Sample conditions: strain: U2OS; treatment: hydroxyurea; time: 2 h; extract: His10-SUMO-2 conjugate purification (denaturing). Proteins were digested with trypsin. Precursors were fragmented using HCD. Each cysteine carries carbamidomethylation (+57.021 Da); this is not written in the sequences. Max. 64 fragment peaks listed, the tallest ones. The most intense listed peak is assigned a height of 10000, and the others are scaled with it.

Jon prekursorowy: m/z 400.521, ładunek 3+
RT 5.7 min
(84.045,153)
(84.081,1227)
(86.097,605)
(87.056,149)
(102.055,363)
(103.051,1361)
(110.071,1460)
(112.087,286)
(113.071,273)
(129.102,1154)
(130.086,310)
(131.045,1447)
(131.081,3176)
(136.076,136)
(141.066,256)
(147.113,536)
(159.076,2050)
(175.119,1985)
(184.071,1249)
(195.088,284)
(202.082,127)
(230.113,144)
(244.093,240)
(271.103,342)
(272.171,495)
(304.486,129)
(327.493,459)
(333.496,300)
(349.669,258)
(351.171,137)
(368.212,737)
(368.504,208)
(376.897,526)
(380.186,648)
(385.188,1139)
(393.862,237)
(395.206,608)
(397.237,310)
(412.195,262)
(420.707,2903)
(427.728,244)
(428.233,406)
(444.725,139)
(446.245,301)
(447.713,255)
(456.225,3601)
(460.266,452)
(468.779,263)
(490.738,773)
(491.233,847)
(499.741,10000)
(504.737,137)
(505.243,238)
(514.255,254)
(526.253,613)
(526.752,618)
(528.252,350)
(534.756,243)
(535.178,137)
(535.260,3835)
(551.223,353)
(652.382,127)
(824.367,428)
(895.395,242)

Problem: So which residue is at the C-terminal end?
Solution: Arginine, written R.

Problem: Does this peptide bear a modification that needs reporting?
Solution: Yes. Present: carbamylation on the N-terminus.

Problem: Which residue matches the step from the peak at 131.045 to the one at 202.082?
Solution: Gap: 71.037 | Match: alanine (A) | Residue mass: 71.037

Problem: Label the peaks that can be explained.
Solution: {"y1 +R": 175.119, "y3 +RD": 446.245, "y5^2+ +HD": 349.669, "y6^2+ +A": 385.188, "y7^2+ +A": 420.707, "y8^2+ +A": 456.225, "y8^3+": 304.486, "y9^2+ +S": 499.741, "y9^3+": 333.496, "y10^2+ +A": 535.260, "b1 +(carb)-S": 131.045, "b2 +A": 202.082, "y3-H2O": 428.233, "y7-NH3^2+": 412.195, "y8-NH3^2+": 447.713, "y9-H2O^2+": 490.738, "y10-H2O^2+": 526.253, "b2-H2O": 184.071, "b3-H2O": 271.103, "a1": 103.051, "internal-AS-CO": 131.081, "internal-AS-H2O": 141.066, "internal-AS": 159.076, "internal-ASA": 230.113, "Imm-H": 110.071, "Imm-R-NH3": 112.087, "y10-H2O^2+ iso1": 526.752}

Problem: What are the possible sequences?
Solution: (carb)-SASAAAHDRDR
How sure: 99%